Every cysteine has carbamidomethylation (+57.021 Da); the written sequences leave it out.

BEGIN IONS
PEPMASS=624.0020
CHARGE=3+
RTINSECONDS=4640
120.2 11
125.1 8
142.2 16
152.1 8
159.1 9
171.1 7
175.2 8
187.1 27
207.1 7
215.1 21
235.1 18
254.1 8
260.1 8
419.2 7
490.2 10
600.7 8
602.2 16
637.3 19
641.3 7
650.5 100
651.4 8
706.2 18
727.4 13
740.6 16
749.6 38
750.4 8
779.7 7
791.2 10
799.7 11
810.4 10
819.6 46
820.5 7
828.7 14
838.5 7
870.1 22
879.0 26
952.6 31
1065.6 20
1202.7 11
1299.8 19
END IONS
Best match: LTGTPTPHIDTVFALMR
Confidence in the match: 99%
Precursor mass error: +1.2 ppm; Taxon: Methylorubrum extorquens; Observed mass: 1868.984 Da
What each peak is:
120.2	imm(F)
175.2	y1
187.1	a2 or b4^2
215.1	b2
254.1	b3-H2O
419.2	y3
490.2	y4
602.2	y10^2
637.3	y5
641.3	y11-H2O^2
650.5	y11^2
740.6	y13-H2O^2
749.6	y13^2
791.2	y14-H2O^2
799.7	y14^2
819.6	y15-H2O^2 or y7-H2O
828.7	y15^2
870.1	y16-H2O^2
879.0	y16^2
952.6	y8
1065.6	y9
1202.7	y10
1299.8	y11

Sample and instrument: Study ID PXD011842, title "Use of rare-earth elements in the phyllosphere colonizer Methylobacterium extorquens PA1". Organism of origin: Methylorubrum extorquens PA1. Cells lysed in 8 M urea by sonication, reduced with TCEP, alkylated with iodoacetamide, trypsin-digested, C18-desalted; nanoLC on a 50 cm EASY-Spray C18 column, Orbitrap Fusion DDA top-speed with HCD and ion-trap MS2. The sample: strain: PA1; material: bacterial cells. The proteins underwent trypsin digestion. Acquisition details: instrument Orbitrap Fusion, fragmentation HCD. Fragment masses are of low resolution, good to about 0.5 m/z.